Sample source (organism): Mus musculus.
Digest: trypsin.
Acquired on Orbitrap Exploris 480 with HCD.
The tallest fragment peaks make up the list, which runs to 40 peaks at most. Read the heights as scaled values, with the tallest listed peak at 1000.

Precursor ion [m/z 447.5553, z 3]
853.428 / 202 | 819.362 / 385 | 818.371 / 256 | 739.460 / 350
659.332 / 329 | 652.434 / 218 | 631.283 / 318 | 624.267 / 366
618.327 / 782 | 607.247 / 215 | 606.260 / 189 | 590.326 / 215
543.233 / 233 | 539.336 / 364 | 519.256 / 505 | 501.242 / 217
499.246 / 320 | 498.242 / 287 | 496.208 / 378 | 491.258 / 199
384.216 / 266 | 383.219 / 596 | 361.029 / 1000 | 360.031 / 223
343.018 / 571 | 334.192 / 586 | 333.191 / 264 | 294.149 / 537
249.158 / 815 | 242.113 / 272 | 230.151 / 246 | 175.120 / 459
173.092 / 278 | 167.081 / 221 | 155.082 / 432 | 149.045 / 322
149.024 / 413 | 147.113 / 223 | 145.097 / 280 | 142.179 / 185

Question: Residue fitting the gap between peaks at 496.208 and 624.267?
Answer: The spacing of 128.059 matches glutamine (Q), whose residue mass is 128.059.

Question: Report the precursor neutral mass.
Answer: 1339.644 Da, found by subtracting 1.00728 from the m/z and multiplying the difference by 3.

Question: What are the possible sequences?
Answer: KFGDAVVQSDM(ox)K
Confidence in the match: 99%
Lower-ranked matches: n/a

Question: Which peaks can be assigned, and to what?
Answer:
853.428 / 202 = ? | 819.362 / 385 = ? | 818.371 / 256 = ? | 739.460 / 350 = ?
659.332 / 329 = y6-CH4SO | 652.434 / 218 = ? | 631.283 / 318 = ? | 624.267 / 366 = y5
618.327 / 782 = b6 | 607.247 / 215 = ? | 606.260 / 189 = y5-H2O | 590.326 / 215 = ?
543.233 / 233 = ? | 539.336 / 364 = ? | 519.256 / 505 = b5 | 501.242 / 217 = b5-H2O
499.246 / 320 = ? | 498.242 / 287 = ? | 496.208 / 378 = y4 | 491.258 / 199 = a5
384.216 / 266 = ? | 383.219 / 596 = ? | 361.029 / 1000 = ? | 360.031 / 223 = ?
343.018 / 571 = ? | 334.192 / 586 = ? | 333.191 / 264 = b3 | 294.149 / 537 = y2
249.158 / 815 = ? | 242.113 / 272 = ? | 230.151 / 246 = y2-CH4SO | 175.120 / 459 = ?
173.092 / 278 = ? | 167.081 / 221 = ? | 155.082 / 432 = ? | 149.045 / 322 = ?
149.024 / 413 = ? | 147.113 / 223 = y1 | 145.097 / 280 = ? | 142.179 / 185 = ?

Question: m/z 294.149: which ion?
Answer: The m/z 294.149 peak is y2, meaning the last 2 residues (MK), charge 1+.

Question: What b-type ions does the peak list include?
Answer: b3, b5 and b6.

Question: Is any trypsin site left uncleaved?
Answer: The missed-cleavage count is 1, with no cut after K1.